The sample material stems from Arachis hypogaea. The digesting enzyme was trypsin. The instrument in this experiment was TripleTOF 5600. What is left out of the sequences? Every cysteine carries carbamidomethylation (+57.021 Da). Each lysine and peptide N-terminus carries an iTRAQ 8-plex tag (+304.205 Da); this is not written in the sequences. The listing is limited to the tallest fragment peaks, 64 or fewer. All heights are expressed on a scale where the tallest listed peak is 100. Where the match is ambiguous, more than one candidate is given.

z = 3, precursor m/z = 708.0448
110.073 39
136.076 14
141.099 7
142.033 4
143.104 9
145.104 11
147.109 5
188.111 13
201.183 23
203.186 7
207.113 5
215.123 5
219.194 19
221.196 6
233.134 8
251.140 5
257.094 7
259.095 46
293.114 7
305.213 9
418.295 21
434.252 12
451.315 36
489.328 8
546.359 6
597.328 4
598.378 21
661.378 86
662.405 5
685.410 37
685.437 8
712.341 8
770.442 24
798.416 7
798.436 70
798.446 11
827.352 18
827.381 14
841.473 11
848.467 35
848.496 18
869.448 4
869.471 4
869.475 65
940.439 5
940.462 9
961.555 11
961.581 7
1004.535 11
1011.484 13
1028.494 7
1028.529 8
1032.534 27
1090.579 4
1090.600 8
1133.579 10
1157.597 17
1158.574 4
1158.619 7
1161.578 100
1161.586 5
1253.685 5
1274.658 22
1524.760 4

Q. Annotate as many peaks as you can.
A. immonium H = 110.073, immonium Y = 136.076, internal YE = 293.114, cleaved tag = 305.213, b1 = 418.295, y1 = 451.315, b2 = 489.328, b3 = 546.359, y2 = 598.378, b4 = 661.378, y3 = 685.410, a5 = 770.442, b5 = 798.436, a6 = 841.473, y4 = 848.496, b6 = 869.475, y5 = 961.555, a7 = 1004.535, b7 = 1032.534, y6 = 1090.600, a8 = 1133.579, b8 = 1161.586, y7 = 1253.685, b9 = 1274.658, b11 = 1524.760

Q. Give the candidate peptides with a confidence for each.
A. LAGDHAYEIYSFK
Chance of being right: 0.99

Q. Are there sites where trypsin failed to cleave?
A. None.

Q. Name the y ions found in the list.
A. y1, y2, y3, y4, y5, y6 and y7.

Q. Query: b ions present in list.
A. b1, b2, b3, b4, b5, b6, b7, b8, b9 and b11.

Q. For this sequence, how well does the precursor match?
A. From the calculated m/z, 708.0525, an error of -10.8 ppm follows.